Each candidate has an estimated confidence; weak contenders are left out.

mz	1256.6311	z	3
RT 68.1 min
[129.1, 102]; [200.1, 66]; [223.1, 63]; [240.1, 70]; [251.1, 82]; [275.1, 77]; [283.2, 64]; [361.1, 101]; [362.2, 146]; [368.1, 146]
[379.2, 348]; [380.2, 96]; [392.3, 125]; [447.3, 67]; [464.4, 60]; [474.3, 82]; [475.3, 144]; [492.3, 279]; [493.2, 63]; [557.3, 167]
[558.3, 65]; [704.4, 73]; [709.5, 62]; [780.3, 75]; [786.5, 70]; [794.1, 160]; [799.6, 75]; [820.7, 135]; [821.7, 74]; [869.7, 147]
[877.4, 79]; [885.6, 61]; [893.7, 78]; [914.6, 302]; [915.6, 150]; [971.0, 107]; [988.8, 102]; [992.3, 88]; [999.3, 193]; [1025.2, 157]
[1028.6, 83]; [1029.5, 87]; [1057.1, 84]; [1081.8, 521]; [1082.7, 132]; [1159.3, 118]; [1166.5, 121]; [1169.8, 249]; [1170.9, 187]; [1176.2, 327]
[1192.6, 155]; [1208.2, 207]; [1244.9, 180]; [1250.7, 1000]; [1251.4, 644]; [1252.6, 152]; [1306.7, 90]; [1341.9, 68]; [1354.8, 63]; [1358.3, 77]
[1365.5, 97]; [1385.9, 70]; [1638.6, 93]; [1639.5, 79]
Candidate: QIHLPYFGQTAQSPSDMKPDGN(deam)AQQLPIAATSVGAK
Assignment confidence: long shot, 30%
Competing matches: QIHLPYFGQ(deam)TAQSPSDMKPDGNAQQLPIAATSVGAK, long shot, 10%; QIHLPYFGQTAQSPSDMKPDGNAQQ(deam)LPIAATSVGAK, long shot, 10%; QIHLPYFGQTAQSPSDMKPDGNAQ(deam)QLPIAATSVGAK, long shot, 10%
The fragments leave the site open.
Observed mass: 3766.871 Da
Assignments (top candidate):
[129.1, 102] <y1-H2O>; [200.1, 66] <y2-H2O>; [223.1, 63] <?>; [240.1, 70] <?>; [251.1, 82] <?>; [275.1, 77] <y3>; [283.2, 64] <?>; [361.1, 101] <b3-H2O>; [362.2, 146] <b3-NH3>; [368.1, 146] <?>
[379.2, 348] <b3>; [380.2, 96] <b3 isotope>; [392.3, 125] <?>; [447.3, 67] <?>; [464.4, 60] <a4>; [474.3, 82] <b4-H2O>; [475.3, 144] <b4-NH3>; [492.3, 279] <b4>; [493.2, 63] <b4 isotope>; [557.3, 167] <?>
[558.3, 65] <?>; [704.4, 73] <y8>; [709.5, 62] <?>; [780.3, 75] <?>; [786.5, 70] <?>; [794.1, 160] <?>; [799.6, 75] <y9-H2O>; [820.7, 135] <?>; [821.7, 74] <?>; [869.7, 147] <?>
[877.4, 79] <?>; [885.6, 61] <?>; [893.7, 78] <?>; [914.6, 302] <y10>; [915.6, 150] <y10 isotope>; [971.0, 107] <?>; [988.8, 102] <?>; [992.3, 88] <?>; [999.3, 193] <y20^2+>; [1025.2, 157] <?>
[1028.6, 83] <?>; [1029.5, 87] <?>; [1057.1, 84] <y21^2+>; [1081.8, 521] <?>; [1082.7, 132] <?>; [1159.3, 118] <?>; [1166.5, 121] <?>; [1169.8, 249] <?>; [1170.9, 187] <?>; [1176.2, 327] <y34^3+>
[1192.6, 155] <y24^2+>; [1208.2, 207] <?>; [1244.9, 180] <?>; [1250.7, 1000] <prec-H2O^3+>; [1251.4, 644] <?>; [1252.6, 152] <?>; [1306.7, 90] <?>; [1341.9, 68] <?>; [1354.8, 63] <y14>; [1358.3, 77] <?>
[1365.5, 97] <?>; [1385.9, 70] <?>; [1638.6, 93] <?>; [1639.5, 79] <?>

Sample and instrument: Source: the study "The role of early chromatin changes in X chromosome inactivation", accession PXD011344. The sample under study is from Mus musculus. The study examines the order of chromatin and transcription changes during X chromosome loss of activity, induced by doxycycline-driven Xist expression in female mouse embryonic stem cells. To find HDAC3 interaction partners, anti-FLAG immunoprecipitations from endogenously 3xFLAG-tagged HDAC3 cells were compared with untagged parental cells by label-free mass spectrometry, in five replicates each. Conditions of this sample: strain: TX1072 female embryonic stem cell line or derived clone; material: embryonic stem cell nuclear extract; extract: anti-FLAG immunoprecipitation, on-bead digest. The protein sample was treated with trypsin for digestion. Mass spectrometer Orbitrap Fusion, fragmentation HCD. Fragment masses are of low resolution, good to about 0.5 m/z.